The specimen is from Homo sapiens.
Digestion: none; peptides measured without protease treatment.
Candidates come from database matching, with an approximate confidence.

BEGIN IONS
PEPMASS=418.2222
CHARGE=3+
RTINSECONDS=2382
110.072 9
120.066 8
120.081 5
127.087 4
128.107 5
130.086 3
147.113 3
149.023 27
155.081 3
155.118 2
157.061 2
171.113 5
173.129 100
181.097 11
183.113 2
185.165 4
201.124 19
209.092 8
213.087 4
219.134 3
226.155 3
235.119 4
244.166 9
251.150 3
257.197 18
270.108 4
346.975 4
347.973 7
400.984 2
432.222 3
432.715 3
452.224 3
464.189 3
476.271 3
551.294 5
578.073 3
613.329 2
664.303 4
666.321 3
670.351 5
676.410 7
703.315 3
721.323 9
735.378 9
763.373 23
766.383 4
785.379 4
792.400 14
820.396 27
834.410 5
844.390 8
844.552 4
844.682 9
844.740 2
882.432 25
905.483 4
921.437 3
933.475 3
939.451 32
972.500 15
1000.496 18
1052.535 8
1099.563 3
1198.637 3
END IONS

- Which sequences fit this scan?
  {"TVIGPDGHKEVT": 0.99}

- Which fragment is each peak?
  H immonium 110.072, y_1 120.066, internal GP-CO 127.087, internal GP 155.081, internal IG 171.113, a_2 173.129, b_2-H2O 183.113, b_2 201.124, internal PD 213.087, y_2 219.134, internal GPD 270.108, y_8-H2O^2 432.715, internal GHKE 452.224, y_4 476.271, y_5 613.329, internal PDGHKE 664.303, y_6 670.351, y_7 785.379, y_8 882.432, b_9 905.483, y_9-H2O 921.437, y_9 939.451, y_10 1052.535

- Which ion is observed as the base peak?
  Identity of m/z 173.129: a_2 - the first 2 residues (TV), charge 1+, minus CO.

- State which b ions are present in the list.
  b2 and b9.